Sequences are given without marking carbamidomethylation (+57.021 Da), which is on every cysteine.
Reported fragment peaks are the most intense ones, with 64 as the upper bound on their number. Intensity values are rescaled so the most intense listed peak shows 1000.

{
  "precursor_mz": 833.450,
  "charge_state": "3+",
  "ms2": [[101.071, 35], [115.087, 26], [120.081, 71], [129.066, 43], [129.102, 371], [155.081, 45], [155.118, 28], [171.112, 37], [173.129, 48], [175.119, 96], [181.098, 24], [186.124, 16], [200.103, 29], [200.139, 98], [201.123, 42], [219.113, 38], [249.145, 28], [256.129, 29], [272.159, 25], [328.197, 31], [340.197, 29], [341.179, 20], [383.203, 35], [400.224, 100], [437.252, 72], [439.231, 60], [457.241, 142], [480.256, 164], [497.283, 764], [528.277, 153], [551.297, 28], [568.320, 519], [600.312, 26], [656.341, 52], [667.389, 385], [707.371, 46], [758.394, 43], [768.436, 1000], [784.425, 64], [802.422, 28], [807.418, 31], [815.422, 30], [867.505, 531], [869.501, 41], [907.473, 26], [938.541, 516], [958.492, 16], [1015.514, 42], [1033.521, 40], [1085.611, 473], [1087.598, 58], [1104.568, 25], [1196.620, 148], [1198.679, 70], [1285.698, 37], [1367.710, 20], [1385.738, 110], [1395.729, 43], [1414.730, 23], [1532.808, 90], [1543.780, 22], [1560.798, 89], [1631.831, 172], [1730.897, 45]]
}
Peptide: GAAKEAAGKSSGPTSLFAVTVAPPGAR
P(correct): 0.99
PTMs: none | Cleavages seen: 17 of 26 | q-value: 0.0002 | Species: Homo sapiens | Observed mass: 2497.328 Da
Annotated peaks: 175.119 y1, 497.283 y5, 249.145 y5(2+), 568.320 y6, 667.389 y7, 768.436 y8, 867.505 y9, 938.541 y10, 1085.611 y11, 129.066 b2, 200.103 b3, 328.197 b4, 457.241 b5, 528.277 b6, 656.341 b8, 784.425 b9, 958.492 b11, 1015.514 b12, 707.371 b16(2+), 1560.798 b17, 1631.831 b18, 1730.897 b19, 383.203 y4-17, 480.256 y5-17, 551.297 y6-17, 439.231 b5-18, 256.129 b6-17(2+), 1395.729 b16-18, 1543.780 b17-17, 807.418 b18-18(2+), 907.473 b20-18(2+), 101.071 a2, 1532.808 a17, 155.081 internal-GP, 171.112 internal-AV, 173.129 internal-SL-28, 186.124 internal-GK, 200.139 internal-AK, 201.123 internal-SL, 219.113 internal-FA, 272.159 internal-AVT, 120.081 imm. F

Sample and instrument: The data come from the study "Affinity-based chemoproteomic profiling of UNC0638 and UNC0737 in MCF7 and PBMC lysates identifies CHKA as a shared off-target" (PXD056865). Biological source: Homo sapiens. Conditions of this sample: strain: MCF7; material: whole cell lysate; extract: affinity pull-down on immobilised UNC0965 (biotinylated UNC0638). Digestion enzyme: trypsin. Analysis was carried out on Q Exactive. Multiply charged fragments may be listed at their singly charged m/z, since the data were charge-deconvoluted.